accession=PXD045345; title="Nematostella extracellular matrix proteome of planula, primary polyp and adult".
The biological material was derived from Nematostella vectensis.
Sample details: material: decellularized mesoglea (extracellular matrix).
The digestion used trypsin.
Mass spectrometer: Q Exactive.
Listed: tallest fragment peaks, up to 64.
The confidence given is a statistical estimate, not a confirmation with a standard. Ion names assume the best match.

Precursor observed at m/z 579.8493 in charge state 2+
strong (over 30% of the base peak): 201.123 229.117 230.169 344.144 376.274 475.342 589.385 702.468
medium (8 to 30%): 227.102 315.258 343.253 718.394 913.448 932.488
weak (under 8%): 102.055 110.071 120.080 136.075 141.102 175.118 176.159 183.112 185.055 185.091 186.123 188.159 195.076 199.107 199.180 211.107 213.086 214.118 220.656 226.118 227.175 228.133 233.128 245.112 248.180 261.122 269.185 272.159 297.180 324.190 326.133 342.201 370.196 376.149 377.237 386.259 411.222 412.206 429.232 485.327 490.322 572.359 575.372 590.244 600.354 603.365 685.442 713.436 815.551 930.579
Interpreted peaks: 376.274 (y1), 475.342 (y2), 589.385 (y3), 702.468 (y4), 815.551 (y5), 930.579 (y6), 229.117 (b2), 344.144 (b3), 572.359 (y3-17), 685.442 (y4-17), 211.107 (b2-18), 326.133 (b3-18), 201.123 (a2), 186.123 (NV-28 internal), 199.180 (LL-28 internal), 214.118 (NV internal), 227.175 (LL internal), 228.133 (LN internal), 342.201 (LDL internal), 230.169 (whole tag)
Proposed peptides:
1. DLDLLNVK[+229.1629] | almost certain, 99%
Modifications: a TMT 6/10/11-plex tag on K8; Formula: C49[13C]4H92N11[15N]O16; Precursor mass error: -1.6 ppm; Intensity explained: 71%; Bond coverage: 6 of 7; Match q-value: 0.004; From protein: Uncharacterized protein (NEMVEDRAFT_v1g207295, A7S5X4); Position in protein: 642-649; Order taken from the database: D1-L2